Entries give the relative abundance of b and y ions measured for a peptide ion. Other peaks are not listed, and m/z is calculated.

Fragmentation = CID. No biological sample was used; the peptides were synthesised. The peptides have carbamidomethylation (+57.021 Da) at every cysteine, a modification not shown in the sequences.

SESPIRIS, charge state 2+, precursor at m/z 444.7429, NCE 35
(217.082 0.59) b2+, (219.134 0.05) y2+, (293.190 0.07) y5++
(304.114 0.32) b3+, (335.680 0.02) b6++, (336.706 0.41) y6++
(375.235 0.08) y3+, (392.222 0.15) b7++, (401.167 0.03) b4+
(488.319 0.03) y4+, (514.251 0.03) b5+, (585.372 0.58) y5+
(670.352 0.07) b6+, (672.404 1.00) y6+, (783.436 0.05) b7+

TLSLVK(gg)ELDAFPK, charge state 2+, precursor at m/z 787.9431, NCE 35
(244.166 0.26) y2+, (302.171 0.04) b3+, (391.234 0.26) y3+
(415.255 0.04) b4+, (462.271 0.35) y4+, (514.324 0.10) b5+
(531.285 0.12) y8++, (577.298 0.41) y5+, (580.819 0.23) y9++
(637.361 0.20) y10++, (680.877 1.00) y11++, (690.382 0.25) y6+
(714.890 0.02) b12++, (737.419 0.04) y12++, (756.461 0.20) b6+
(819.425 0.57) y7+, (885.504 0.08) b7+, (998.588 0.19) b8+
(1061.563 0.96) y8+, (1113.615 0.25) b9+, (1160.631 0.34) y9+
(1184.652 0.22) b10+, (1273.715 0.08) y10+, (1331.721 0.57) b11+
(1360.747 0.15) y11+

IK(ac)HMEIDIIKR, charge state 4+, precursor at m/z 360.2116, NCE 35
(141.090 0.03) b3+++, (175.119 0.06) y1+, (184.770 0.02) b4+++
(208.653 0.02) y3++, (211.132 0.04) b3++, (227.784 0.01) b5+++
(265.195 0.37) y4++, (284.197 0.02) b2+, (303.214 0.26) y2+
(303.821 0.10) b7+++, (322.708 0.03) y5++, (339.864 0.18) y8+++
(341.173 0.15) b5++, (379.250 0.11) y6++, (385.550 0.08) y9+++
(397.715 1.00) b6++, (416.298 0.12) y3+, (421.256 0.12) b3+
(421.909 0.03) b10+++, (442.252 0.84) y10+++, (443.771 0.15) y7++
(455.229 0.41) b7++, (509.292 0.13) y8++, (511.771 0.05) b8++
(529.382 0.02) y4+, (568.313 0.02) b9++, (577.821 0.03) y9++
(644.409 0.02) y5+, (681.339 0.04) b5+, (794.423 0.01) b6+
(909.450 0.02) b7+

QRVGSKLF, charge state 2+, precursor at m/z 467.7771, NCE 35
(166.086 0.11) y1+, (276.163 0.02) y5++, (279.170 0.18) y2+
(285.167 0.05) b2+, (328.696 0.04) b6++, (384.235 0.07) b3+
(385.238 1.00) b7++, (403.748 0.05) y7++, (407.265 0.02) y3+
(441.257 0.07) b4+, (528.289 0.04) b5+, (551.319 0.01) y5+
(650.387 0.03) y6+, (656.384 0.36) b6+, (769.468 0.12) b7+
(806.488 0.01) y7+

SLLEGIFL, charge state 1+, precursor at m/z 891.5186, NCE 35
(279.170 0.04) y2+, (314.207 0.02) b3+, (443.250 0.06) b4+
(449.276 0.02) y4+, (500.271 0.17) b5+, (578.318 0.10) y5+
(613.356 1.00) b6+, (691.403 0.13) y6+, (760.424 0.90) b7+

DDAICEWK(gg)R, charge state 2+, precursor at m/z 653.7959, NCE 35
(231.061 0.09) b2+, (302.098 0.36) b3+, (415.182 0.11) b4+
(417.257 0.15) y2+, (446.708 0.10) y5++, (503.250 0.19) y6++
(538.769 0.27) y7++, (575.213 0.05) b5+, (603.336 0.26) y3+
(704.256 0.05) b6+, (732.379 0.29) y4+, (890.335 0.05) b7+
(892.409 1.00) y5+, (1005.493 0.09) y6+, (1076.531 0.01) y7+
(1132.473 0.08) b8+

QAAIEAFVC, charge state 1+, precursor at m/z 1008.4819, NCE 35
(384.224 0.02) b4+, (425.185 0.06) y3+, (496.222 0.22) y4+
(513.267 0.06) b5+, (584.304 0.16) b6+, (625.265 0.11) y5+
(731.372 0.49) b7+, (738.349 0.07) y6+, (809.386 0.06) y7+
(830.441 1.00) b8+

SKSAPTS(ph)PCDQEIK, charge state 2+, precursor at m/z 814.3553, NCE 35
(260.197 0.10) y2+, (303.166 0.04) b3+, (374.203 0.34) b4+
(389.239 0.04) y3+, (471.256 0.02) b5+, (517.298 0.35) y4+
(528.707 0.01) y8++, (556.210 0.01) b10++, (572.304 0.05) b6+
(579.231 0.05) y9++, (620.239 0.02) b11++, (627.757 0.32) y10++
(632.325 0.11) y5+, (663.276 0.11) y11++, (684.760 0.02) b12++
(706.792 0.14) y12++, (739.302 0.07) b7+, (741.303 0.05) b13++
(770.839 0.04) y13++, (792.356 0.05) y6+, (889.408 1.00) y7+
(996.386 0.06) b9+, (1056.407 0.07) y8+, (1111.413 0.34) b10+
(1157.454 0.13) y9+, (1239.471 0.06) b11+, (1254.507 0.80) y10+
(1325.544 0.13) y11+, (1368.514 0.15) b12+, (1412.576 0.24) y12+
(1481.598 0.14) b13+

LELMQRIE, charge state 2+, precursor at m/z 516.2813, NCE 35
(148.060 0.02) y1+, (243.134 0.54) b2+, (261.145 0.07) y2+
(338.676 0.03) y5++, (356.218 0.24) b3+, (386.213 0.15) b6++
(395.218 0.17) y6++, (417.246 0.19) y3+, (442.755 0.30) b7++
(459.739 0.09) y7++, (487.258 0.19) b4+, (545.304 0.39) y4+
(615.317 0.07) b5+, (676.345 0.46) y5+, (771.418 0.19) b6+
(789.429 1.00) y6+, (884.502 0.20) b7+, (918.471 0.04) y7+

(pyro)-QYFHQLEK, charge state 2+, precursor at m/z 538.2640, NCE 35
(259.153 0.02) y4++, (275.103 0.02) b2+, (276.155 0.13) y2+
(327.682 0.41) y5++, (389.239 0.31) y3+, (401.216 0.49) y6++
(422.171 0.02) b3+, (482.748 0.03) y7++, (517.298 0.74) y4+
(559.230 0.45) b4+, (654.357 0.67) y5+, (687.289 0.60) b5+
(800.373 0.52) b6+, (801.425 0.28) y6+, (929.415 1.00) b7+

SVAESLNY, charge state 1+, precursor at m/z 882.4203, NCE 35
(296.124 0.08) y2+, (387.187 0.11) b4+, (409.208 0.09) y3+
(474.219 0.17) b5+, (496.240 0.21) y4+, (587.304 0.77) b6+
(625.283 0.29) y5+, (696.320 0.63) y6+, (701.346 1.00) b7+